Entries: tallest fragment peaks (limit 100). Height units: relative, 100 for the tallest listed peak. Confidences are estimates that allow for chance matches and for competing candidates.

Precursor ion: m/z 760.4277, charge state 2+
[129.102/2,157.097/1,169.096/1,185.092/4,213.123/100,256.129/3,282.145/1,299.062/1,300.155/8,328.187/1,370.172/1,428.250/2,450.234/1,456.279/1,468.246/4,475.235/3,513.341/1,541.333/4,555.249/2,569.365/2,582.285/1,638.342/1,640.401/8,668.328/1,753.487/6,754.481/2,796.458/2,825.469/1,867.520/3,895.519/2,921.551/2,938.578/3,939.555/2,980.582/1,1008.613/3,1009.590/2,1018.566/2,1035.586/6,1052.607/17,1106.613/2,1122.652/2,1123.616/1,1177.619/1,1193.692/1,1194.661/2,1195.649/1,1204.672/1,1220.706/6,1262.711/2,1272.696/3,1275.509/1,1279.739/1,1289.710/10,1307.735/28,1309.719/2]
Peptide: ALKDIVINANPASPP [0.99]
PTMs: none | Molecular formula: C68H114N18O21 | Calculated mass: 1518.8406 Da | Error: +0.2 ppm | Intensity explained: 83% | From protein: Aminoacyl tRNA synthase complex-interacting multifunctional protein 2 (AIMP2, Q13155) | Organism: Homo sapiens | Precursor neutral mass: 1518.841 Da
Labelled peaks: internal SP-CO (157.097), internal PA (169.096), internal SP (185.092), y2 (213.123), internal PAS (256.129), y3-H2O (282.145), y3 (300.155), internal DIV (328.187), internal NPAS (370.172), b4 (428.250), y5-H2O (450.234), internal KDIV (456.279), y5 (468.246), a5 (513.341), b5 (541.333), y6 (582.285), b6 (640.401), b7 (753.487), b8 (867.520), b9-NH3 (921.551), b9 (938.578), b10-NH3 (1035.586), b10 (1052.607), b12 (1220.706), a13 (1279.739), b13-H2O (1289.710), b13 (1307.735)

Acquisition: Sample species: Homo sapiens. Digestion enzyme: none used. Acquisition instrument: Q Exactive.